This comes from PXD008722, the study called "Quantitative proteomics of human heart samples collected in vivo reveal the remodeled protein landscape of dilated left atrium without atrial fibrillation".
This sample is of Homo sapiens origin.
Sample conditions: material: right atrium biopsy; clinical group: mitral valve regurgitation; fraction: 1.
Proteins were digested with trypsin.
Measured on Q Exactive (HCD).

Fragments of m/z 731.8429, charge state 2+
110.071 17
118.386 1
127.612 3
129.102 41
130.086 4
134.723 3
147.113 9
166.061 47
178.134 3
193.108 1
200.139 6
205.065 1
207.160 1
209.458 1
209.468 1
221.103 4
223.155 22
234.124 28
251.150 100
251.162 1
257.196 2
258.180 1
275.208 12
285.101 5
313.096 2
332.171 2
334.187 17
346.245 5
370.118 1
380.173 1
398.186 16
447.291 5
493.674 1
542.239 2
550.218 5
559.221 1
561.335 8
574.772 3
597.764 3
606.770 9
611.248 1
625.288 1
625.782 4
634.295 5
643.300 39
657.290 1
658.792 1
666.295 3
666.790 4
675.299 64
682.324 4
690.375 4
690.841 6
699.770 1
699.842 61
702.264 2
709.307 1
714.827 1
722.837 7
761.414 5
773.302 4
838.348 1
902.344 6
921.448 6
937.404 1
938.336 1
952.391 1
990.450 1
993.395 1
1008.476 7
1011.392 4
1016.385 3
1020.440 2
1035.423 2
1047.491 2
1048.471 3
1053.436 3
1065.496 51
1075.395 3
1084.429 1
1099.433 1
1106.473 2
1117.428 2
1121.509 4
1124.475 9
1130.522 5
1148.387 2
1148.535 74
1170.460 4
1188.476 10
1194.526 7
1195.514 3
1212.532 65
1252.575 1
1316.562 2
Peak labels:
  147.113 y_1 +K
  275.208 y_2 +K
  346.245 y_3 +A
  447.291 y_4 +T
  561.335 y_5 +N
  690.375 y_6 +E
  761.414 y_7 +A
  921.448 y_8 +C[Carbamidomethyl]
  1008.476 y_9 +S
  1065.496 y_10 +G
  1212.532 y_11 +M[Oxidation]
  606.770 y_11^2
  675.299 y_12^2 +H
  251.150 b_2 +IH
  398.186 b_3 +M[Oxidation]
  542.239 b_5 +GS
  702.264 b_6 +C[Carbamidomethyl]
  773.302 b_7 +A
  902.344 b_8 +E
  1016.385 b_9 +N
  1117.428 b_10 +T
  559.221 b_10^2
  1188.476 b_11 +A
  1316.562 b_12 +K
  658.792 b_12^2
  129.102 y_1-H2O
  130.086 y_1-NH3
  257.196 y_2-H2O
  258.180 y_2-NH3
  1047.491 y_10-H2O
  1048.471 y_10-NH3
  1148.535 y_11-CH4SO
  1194.526 y_11-H2O
  1195.514 y_11-NH3
  574.772 y_11-CH4SO^2
  597.764 y_11-H2O^2
  643.300 y_12-CH4SO^2
  666.295 y_12-H2O^2
  666.790 y_12-NH3^2
  334.187 b_3-CH4SO
  380.173 b_3-H2O
  709.307 b_7-CH4SO
  838.348 b_8-CH4SO
  952.391 b_9-CH4SO
  1053.436 b_10-CH4SO
  1099.433 b_10-H2O
  550.218 b_10-H2O^2
  1124.475 b_11-CH4SO
  1170.460 b_11-H2O
  1252.575 b_12-CH4SO
  223.155 a_2
  699.842 p-CH4SO^2
  722.837 p-H2O^2
  200.139 internal-AK
  205.065 internal-M[Oxidation]G
  285.101 internal-HM[Oxidation]
  110.071 imm(H)
Sequence: IHM[Oxidation]GSC[Carbamidomethyl]AENTAKK (prob. 0.99)
Share of listed intensity explained: 83% | From protein: Acetyl-CoA acetyltransferase, mitochondrial (ACAT1, P24752) | Organism: Homo sapiens